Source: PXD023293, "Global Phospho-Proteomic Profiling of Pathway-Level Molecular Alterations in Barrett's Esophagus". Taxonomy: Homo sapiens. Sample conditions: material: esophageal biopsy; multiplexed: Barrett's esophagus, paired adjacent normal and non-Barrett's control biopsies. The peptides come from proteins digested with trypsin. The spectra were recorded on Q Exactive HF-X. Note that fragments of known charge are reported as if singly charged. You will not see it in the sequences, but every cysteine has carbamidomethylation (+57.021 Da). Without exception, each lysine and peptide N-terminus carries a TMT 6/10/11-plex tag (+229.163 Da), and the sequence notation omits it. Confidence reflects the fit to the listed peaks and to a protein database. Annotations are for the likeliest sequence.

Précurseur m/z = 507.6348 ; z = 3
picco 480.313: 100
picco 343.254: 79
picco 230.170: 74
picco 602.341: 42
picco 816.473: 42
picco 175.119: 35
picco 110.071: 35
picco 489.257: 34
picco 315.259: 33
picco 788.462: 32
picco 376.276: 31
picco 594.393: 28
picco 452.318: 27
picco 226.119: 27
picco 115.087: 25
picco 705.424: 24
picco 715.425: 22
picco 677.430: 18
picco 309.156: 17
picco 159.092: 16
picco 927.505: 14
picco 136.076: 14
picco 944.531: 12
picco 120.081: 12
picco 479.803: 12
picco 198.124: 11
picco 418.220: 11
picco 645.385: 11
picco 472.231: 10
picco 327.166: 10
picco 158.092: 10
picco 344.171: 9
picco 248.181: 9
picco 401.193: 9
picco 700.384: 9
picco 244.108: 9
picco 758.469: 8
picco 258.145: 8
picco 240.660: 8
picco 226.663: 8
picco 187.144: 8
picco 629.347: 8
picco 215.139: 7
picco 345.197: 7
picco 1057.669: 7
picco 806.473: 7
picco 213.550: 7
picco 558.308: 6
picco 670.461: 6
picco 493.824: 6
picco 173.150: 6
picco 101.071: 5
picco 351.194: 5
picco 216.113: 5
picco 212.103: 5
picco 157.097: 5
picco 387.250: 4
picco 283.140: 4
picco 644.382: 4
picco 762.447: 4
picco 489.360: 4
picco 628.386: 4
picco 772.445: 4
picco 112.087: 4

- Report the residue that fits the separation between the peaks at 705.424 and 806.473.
  Difference 101.049, in line with threonine (T) (residue mass 101.048).

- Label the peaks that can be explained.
  m/z 175.119: y1
m/z 418.220: y3
m/z 489.257: y4
m/z 602.341: y5
m/z 715.425: y6
m/z 816.473: y7
m/z 944.531: y8
m/z 343.254: b1
m/z 480.313: b2
m/z 240.660: b2^2+
m/z 705.424: b4
m/z 806.473: b5
m/z 158.092: y1-17
m/z 344.171: y2-17
m/z 401.193: y3-17
m/z 472.231: y4-17
m/z 927.505: y8-17
m/z 788.462: b5-18
m/z 315.259: a1
m/z 452.318: a2
m/z 677.430: a4
m/z 187.144: internal TI-28
m/z 198.124: internal PQ-28
m/z 215.139: internal TI
m/z 216.113: internal GW-28
m/z 226.119: internal PQ
m/z 244.108: internal GW
m/z 309.156: internal PQT-18
m/z 327.166: internal PQT
m/z 101.071: imm Q
m/z 110.071: imm H
m/z 112.087: imm R-17
m/z 159.092: imm W
m/z 230.170: whole tag

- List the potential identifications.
  #1 IHPQTIIAGWR: 0.99

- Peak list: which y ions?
  y1, y3, y4, y5, y6, y7 and y8.

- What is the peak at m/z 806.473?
  The signal at m/z 806.473 corresponds to b5, namely the first 5 residues (IHPQT), charge 1+.

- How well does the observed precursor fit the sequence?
  The theoretical m/z is 507.6348, which gives an error of 0.0 ppm.